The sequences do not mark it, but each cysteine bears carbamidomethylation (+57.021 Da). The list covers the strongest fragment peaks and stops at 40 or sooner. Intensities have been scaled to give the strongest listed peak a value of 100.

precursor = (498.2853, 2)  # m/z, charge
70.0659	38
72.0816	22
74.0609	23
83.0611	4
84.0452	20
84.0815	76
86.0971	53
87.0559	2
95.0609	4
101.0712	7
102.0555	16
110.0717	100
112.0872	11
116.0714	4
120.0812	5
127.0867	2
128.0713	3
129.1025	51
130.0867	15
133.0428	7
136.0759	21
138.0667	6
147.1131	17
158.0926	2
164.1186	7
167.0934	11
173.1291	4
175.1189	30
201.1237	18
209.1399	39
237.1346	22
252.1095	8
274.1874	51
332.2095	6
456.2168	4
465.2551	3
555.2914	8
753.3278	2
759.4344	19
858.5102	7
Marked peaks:
| m/z | ion |
|---|---|
| 72.0816 | immonium V |
| 84.0452 | immonium E-H2O |
| 84.0815 | immonium K-NH3 |
| 86.0971 | immonium L/I |
| 102.0555 | immonium E |
| 110.0717 | immonium H |
| 112.0872 | immonium R-NH3 |
| 158.0926 | y1-NH3 |
| 175.1189 | y1 |
| 209.1399 | a2 |
| 237.1346 | b2 |
| 274.1874 | y2 |
| 332.2095 | b3-H2O |
| 759.4344 | y6 |
| 858.5102 | y7 |
Matches:
* HVIEKDVR	0.95
Modified residues: none
Theoretical neutral mass: 994.5560 Da
Error: +0.1 ppm
Share of listed intensity explained: 63%
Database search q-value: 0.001

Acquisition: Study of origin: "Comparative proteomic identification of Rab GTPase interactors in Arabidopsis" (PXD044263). The sample was sourced from Arabidopsis thaliana. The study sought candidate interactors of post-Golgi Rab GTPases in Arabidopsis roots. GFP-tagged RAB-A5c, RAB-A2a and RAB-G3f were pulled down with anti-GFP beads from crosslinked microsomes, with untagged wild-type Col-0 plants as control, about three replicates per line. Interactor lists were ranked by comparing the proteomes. The sample: strain: Col-0; material: roots; treatment: naphthyl acetic acid; dose: 5 µM; time: 3 days after treatment (17 days growth); medium: 0.3x Murashige and Skoog, 1% sucrose, liquid; extract: anti-GFP co-immunoprecipitation of crosslinked microsomes. The digesting enzyme was trypsin. Measured on Q Exactive.